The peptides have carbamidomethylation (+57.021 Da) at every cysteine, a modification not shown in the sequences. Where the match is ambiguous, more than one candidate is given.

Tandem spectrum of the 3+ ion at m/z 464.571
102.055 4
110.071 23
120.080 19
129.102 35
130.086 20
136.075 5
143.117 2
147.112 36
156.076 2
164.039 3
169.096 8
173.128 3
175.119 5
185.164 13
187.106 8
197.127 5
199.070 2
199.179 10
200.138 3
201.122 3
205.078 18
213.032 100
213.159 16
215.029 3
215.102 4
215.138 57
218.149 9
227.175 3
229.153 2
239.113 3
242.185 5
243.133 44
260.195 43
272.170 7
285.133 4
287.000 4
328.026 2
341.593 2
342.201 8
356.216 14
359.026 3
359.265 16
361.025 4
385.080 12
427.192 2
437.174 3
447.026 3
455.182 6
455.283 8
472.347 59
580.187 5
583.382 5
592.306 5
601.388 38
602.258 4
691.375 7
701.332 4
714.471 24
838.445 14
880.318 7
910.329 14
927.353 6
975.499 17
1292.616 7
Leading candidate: VDTTHFVCTLAK
Chance of being right: 0.99
Alternatives: none
Molecular formula: C61H98N16O19S | Calculated monoisotopic mass: 1390.6915 Da | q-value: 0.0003 | Residues the ladder does not order: C8-L10
Peak annotations:
* 110.071 = immonium H
* 120.080 = immonium F
* 129.102 = y1-H2O
* 130.086 = y1-NH3
* 147.112 = y1
* 187.106 = a2
* 200.138 = y2-H2O
* 201.122 = y2-NH3
* 215.102 = b2
* 218.149 = y2
* 592.306 = y5
* 691.375 = y6
* 701.332 = b6
* 838.445 = y7
* 975.499 = y8
* 1292.616 = y11

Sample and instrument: The protein sample was treated with trypsin for digestion. Analysis was carried out on Q Exactive. Fragments with a clear isotope pattern were recalculated as singly charged ions.